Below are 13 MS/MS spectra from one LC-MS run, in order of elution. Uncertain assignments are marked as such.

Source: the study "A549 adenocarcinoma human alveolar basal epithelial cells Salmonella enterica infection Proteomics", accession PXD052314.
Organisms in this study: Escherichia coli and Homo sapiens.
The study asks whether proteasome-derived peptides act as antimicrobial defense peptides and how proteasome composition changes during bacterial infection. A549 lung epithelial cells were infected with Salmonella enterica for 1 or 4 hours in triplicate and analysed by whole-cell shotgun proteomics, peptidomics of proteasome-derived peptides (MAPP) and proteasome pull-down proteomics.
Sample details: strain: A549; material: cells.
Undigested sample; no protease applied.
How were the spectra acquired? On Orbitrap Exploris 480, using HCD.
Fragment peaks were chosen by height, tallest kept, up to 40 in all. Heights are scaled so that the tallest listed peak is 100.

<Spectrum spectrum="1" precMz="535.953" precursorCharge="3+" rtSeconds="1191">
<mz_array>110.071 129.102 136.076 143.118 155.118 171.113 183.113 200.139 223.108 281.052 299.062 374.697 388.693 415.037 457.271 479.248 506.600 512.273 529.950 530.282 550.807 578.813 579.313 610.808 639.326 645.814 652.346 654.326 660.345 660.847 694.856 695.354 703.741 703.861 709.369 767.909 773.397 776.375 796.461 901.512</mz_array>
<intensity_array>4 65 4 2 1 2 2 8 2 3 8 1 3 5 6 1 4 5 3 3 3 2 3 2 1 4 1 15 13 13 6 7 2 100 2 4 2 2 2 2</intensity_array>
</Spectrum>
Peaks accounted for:
* 703.861 = y11++
* 660.847 = y10++ isotope
* 660.345 = y10++
* 200.139 = b2
* 695.354 = y11-NH3++
* 694.856 = y11-H2O++
* 457.271 = y7++
* 512.273 = y12+++
* 767.909 = y12++
* 136.076 = Imm-Y
* 530.282 = precursor-NH3+++
* 579.313 = y9++ isotope
* 529.950 = precursor-H2O+++
* 578.813 = y9++
* 183.113 = b2-NH3
What it could be:
#1 AKSYNEQRIRQNV: very likely, 90%
Modifications: none; Share of listed intensity explained: 56%; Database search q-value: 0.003

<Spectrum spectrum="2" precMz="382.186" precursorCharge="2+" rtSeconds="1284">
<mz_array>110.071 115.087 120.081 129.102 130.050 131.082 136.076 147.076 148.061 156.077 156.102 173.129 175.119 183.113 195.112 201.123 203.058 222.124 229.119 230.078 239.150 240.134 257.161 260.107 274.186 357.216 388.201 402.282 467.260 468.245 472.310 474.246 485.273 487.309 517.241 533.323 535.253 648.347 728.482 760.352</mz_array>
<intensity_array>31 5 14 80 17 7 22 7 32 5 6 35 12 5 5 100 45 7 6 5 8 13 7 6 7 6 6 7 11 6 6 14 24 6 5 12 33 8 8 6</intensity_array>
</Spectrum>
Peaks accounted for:
* 201.123 = a2
* 535.253 = y5
* 148.061 = y1
* 485.273 = b5
* 130.050 = y1-H2O
* 467.260 = b5-H2O
* 257.161 = int. KAG
* 468.245 = b5-NH3
* 357.216 = b3
* 260.107 = int. AGM
* 388.201 = int. KAGM
* 229.119 = b2
* 517.241 = y5-H2O
What it could be:
#1 EVKAGME: toss-up, 55%

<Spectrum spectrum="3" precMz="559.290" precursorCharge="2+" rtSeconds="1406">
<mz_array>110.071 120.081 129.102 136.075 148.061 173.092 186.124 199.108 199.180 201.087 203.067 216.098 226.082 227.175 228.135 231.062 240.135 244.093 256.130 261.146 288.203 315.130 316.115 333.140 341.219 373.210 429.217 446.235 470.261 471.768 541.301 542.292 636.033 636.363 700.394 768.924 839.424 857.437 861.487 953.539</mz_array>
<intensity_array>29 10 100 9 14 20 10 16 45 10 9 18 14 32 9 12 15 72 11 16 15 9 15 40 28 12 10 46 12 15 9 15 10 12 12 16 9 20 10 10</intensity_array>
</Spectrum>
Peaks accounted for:
* 857.437 = b7
* 261.146 = y2
* 148.061 = y1
* 231.062 = b2
* 839.424 = b7-H2O
* 203.067 = a2
What it could be:
#1 DDEKQKLIE: toss-up, 45%

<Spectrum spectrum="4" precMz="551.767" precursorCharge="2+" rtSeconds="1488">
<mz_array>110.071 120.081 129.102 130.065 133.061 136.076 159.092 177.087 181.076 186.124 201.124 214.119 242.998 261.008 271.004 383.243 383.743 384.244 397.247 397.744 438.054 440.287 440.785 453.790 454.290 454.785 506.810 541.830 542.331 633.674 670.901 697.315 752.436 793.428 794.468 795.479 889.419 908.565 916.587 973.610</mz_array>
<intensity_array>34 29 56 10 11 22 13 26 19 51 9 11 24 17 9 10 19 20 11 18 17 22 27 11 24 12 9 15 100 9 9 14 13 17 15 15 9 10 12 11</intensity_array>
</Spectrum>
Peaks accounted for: no assignments
What it could be: unassigned

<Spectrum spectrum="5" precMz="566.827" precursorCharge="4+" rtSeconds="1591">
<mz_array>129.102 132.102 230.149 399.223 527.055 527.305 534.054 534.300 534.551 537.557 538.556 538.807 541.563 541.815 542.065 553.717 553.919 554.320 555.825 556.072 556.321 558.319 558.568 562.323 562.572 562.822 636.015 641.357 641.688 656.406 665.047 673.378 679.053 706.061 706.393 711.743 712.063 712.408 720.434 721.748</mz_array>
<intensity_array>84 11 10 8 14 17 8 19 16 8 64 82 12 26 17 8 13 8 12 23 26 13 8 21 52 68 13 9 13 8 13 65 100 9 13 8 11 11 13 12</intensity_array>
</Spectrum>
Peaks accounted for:
* 679.053 = y18+++
* 562.822 = precursor-NH3++++ isotope
* 562.572 = precursor-NH3++++
* 541.815 = y19++++ isotope
* 562.323 = precursor-H2O++++
* 542.065 = y19++++ 2nd isotope
* 641.688 = b17+++
* 720.434 = y12++
* 541.563 = y19++++
* 721.748 = y19+++
* 132.102 = y1
* 230.149 = b2
* 711.743 = b19+++
* 656.406 = y11++
What it could be:
#1 TKSGRSAHQVARYRPRAPII: very likely, 90%
Modifications: none; Share of listed intensity explained: 39%; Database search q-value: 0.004

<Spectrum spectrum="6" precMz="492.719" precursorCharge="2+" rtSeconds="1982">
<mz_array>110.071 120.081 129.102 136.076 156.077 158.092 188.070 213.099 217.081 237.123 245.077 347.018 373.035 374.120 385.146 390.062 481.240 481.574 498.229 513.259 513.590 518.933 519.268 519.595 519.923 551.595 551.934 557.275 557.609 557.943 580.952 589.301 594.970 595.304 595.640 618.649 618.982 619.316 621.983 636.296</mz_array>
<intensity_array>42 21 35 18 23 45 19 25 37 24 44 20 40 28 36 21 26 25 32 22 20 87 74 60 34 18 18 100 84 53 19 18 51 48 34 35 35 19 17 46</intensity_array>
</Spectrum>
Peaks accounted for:
* 245.077 = b2
* 110.071 = Imm-H
* 217.081 = a2
* 385.146 = y4
* 498.229 = y5
* 374.120 = b3
* 213.099 = y2
* 156.077 = y1
What it could be:
#1 DEELLGDGH: very likely, 95%
Modifications: none; Share of listed intensity explained: 18%; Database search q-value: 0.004

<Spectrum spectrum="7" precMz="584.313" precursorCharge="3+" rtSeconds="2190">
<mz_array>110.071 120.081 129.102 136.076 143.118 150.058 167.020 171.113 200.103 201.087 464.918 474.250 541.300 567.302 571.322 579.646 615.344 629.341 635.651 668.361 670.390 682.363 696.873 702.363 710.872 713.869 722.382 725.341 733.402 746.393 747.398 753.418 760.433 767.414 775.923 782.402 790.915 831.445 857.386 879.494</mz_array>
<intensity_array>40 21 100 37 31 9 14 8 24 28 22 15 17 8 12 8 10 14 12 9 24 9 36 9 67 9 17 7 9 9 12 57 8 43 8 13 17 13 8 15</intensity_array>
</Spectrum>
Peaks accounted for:
* 710.872 = b11++
* 767.414 = b12++
* 110.071 = Imm-H
* 136.076 = Imm-Y
* 143.118 = a2
* 201.087 = y2-NH3
* 200.103 = y2-H2O
* 722.382 = y11++
* 790.915 = y12++
* 629.341 = b10++
* 831.445 = b13++
* 782.402 = y12-NH3++
* 702.363 = b11-NH3++
* 713.869 = y11-NH3++
* 171.113 = b2
What it could be:
#1 GLHSLRHRNWYIQA: very likely, 90%
Modifications: none; Share of listed intensity explained: 45%; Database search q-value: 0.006

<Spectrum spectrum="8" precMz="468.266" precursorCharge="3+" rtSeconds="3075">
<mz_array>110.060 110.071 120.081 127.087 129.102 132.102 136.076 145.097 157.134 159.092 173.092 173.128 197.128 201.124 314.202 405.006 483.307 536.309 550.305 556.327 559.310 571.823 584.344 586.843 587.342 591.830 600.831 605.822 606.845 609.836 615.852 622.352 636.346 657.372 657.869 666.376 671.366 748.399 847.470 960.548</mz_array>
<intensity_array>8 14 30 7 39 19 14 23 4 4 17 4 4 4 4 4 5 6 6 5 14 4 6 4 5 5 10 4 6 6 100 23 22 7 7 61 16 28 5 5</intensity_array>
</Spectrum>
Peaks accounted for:
* 615.852 = y11++
* 666.376 = y12++
* 120.081 = Imm-F
* 748.399 = y6
* 145.097 = a2
* 636.346 = b12++
* 132.102 = y1
* 173.092 = b2
* 657.869 = y12-NH3++
* 657.372 = y12-H2O++
* 606.845 = y11-H2O++
* 960.548 = y8
* 587.342 = y10++
* 847.470 = y7
* 571.823 = b11++
* 197.128 = int. VP
What it could be:
#1 ATGGRIVPRFSEL: near certain, 98%
Modifications: none; Share of listed intensity explained: 61%; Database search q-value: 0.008

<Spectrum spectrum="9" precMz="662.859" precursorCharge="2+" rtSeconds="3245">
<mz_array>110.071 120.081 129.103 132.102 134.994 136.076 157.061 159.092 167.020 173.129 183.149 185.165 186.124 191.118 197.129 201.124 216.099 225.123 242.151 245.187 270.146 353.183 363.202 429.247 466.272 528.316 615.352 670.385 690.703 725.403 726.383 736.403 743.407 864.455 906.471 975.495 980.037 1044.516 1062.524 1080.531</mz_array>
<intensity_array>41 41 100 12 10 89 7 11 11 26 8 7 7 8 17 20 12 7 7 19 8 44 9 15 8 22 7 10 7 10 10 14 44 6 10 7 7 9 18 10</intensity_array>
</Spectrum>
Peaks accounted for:
* 136.076 = Imm-Y
* 743.407 = b7
* 528.316 = b5
* 245.187 = y2
* 1062.524 = b10-H2O
* 429.247 = b4
* 132.102 = y1
* 725.403 = b7-H2O
* 1080.531 = b10
* 906.471 = b8
* 726.383 = b7-NH3
* 363.202 = b7-H2O++
* 975.495 = b9-H2O
* 615.352 = b6
What it could be:
#1 NSKVVSQYSSLL: near certain, 99%
Modifications: none; Share of listed intensity explained: 38%; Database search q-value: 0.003

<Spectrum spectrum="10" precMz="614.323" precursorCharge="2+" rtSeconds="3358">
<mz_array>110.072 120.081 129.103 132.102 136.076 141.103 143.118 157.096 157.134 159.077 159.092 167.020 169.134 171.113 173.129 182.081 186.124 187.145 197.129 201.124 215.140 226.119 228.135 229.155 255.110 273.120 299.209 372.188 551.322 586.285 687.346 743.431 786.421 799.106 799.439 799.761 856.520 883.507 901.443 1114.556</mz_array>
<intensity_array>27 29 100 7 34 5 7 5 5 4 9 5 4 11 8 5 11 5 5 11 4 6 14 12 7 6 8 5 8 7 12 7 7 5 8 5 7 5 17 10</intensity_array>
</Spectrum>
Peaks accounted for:
* 136.076 = Imm-Y
* 110.072 = Imm-H
* 901.443 = y8
* 228.135 = b3
* 687.346 = y6
* 171.113 = b2
* 1114.556 = y11
* 143.118 = a2
* 786.421 = y7
* 182.081 = y1
What it could be:
#1 LGGVDVTGPHLY: near certain, 99%
Modifications: none; Share of listed intensity explained: 31%; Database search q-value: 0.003

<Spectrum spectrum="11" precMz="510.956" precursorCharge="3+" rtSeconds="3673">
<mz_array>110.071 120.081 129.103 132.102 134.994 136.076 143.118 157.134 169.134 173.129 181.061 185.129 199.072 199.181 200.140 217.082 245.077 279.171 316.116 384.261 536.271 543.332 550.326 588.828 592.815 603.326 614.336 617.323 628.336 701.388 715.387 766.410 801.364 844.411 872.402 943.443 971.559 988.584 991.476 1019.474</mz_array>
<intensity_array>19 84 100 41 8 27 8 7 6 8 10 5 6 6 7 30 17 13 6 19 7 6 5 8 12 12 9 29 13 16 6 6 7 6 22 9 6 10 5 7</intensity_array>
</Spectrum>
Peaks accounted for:
* 120.081 = Imm-F
* 132.102 = y1
* 217.082 = a2
* 245.077 = b2
* 279.171 = y5-NH3++
* 988.584 = y9
* 971.559 = y9-NH3
* 316.116 = b3
* 543.332 = int. PFGLK
* 550.326 = y10-NH3++
What it could be:
#1 DEAVKPFGLKVSQL: very likely, 90%
Modifications: none; Share of listed intensity explained: 35%; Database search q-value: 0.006

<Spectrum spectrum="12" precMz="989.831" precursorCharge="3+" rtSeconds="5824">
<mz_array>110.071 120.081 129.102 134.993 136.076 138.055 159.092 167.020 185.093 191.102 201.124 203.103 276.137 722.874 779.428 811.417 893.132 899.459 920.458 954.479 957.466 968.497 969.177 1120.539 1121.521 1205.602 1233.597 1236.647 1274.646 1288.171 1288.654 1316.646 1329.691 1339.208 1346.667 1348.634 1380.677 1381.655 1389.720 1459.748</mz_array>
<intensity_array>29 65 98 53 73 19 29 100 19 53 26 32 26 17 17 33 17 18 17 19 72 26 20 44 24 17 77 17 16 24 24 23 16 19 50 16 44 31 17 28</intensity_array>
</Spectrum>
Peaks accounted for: no assignments
What it could be: none found

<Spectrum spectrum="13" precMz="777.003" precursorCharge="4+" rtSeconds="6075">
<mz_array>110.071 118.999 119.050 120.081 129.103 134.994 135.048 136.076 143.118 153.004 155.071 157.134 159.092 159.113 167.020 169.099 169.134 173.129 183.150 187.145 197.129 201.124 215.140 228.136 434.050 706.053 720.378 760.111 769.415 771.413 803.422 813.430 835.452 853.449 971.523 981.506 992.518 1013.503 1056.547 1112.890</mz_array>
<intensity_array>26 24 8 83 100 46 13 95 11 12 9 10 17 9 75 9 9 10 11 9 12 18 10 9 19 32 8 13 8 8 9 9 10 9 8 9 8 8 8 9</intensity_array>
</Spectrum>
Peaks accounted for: no assignments
What it could be: unidentified